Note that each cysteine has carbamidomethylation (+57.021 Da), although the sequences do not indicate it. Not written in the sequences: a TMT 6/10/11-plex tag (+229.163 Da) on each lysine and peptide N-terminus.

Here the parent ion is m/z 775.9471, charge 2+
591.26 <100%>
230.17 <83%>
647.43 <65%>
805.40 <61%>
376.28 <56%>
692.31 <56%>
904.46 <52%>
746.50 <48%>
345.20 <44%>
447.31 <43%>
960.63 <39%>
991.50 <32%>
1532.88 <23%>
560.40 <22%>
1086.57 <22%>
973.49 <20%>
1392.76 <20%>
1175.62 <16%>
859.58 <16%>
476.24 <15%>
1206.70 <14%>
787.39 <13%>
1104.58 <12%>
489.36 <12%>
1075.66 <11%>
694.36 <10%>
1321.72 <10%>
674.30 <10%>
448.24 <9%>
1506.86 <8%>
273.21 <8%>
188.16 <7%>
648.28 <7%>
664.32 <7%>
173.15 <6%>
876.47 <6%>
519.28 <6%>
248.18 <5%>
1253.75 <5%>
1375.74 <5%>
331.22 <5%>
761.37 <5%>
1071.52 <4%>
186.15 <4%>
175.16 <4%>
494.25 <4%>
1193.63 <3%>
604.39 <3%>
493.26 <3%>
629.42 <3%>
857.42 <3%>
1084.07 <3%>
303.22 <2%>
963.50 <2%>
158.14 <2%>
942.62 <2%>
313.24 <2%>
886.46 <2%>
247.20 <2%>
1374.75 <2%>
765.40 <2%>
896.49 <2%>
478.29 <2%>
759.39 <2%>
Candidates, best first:
- DMDTIVSLAK (prob. 0.99)
Modifications: only the fixed ones
Elemental formula: C62[13C]8H121N13[15N]2O21S
Theoretical neutral mass: 1549.8791 Da
Precursor mass error: +0.3 ppm
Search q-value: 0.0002
From protein: Glycine--tRNA ligase (glyQS, P67034)
Residues: 4-13
Organism: Staphylococcus aureus
Peak annotations: 376.28 is y1; 447.31 is y2; 560.40 is y3; 647.43 is y4; 746.50 is y5; 859.58 is y6; 960.63 is y7; 1075.66 is y8; 1206.70 is y9; 345.20 is b1; 476.24 is b2; 591.26 is b3; 692.31 is b4; 805.40 is b5; 904.46 is b6; 991.50 is b7; 1104.58 is b8; 1175.62 is b9; 629.42 is y4-H2O; 942.62 is y7-H2O; 674.30 is b4-H2O; 787.39 is b5-H2O; 886.46 is b6-H2O; 973.49 is b7-H2O; 1086.57 is b8-H2O; 448.24 is a2; 664.32 is a4; 876.47 is a6; 963.50 is a7; 230.17 is whole tag

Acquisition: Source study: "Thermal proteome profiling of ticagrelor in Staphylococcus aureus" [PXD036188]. organism=Staphylococcus aureus. Conditions of this sample: tmt mix: ticagrelor doses and temperatures (2D thermal proteome profiling). The peptides come from proteins digested with trypsin. Run on Q Exactive.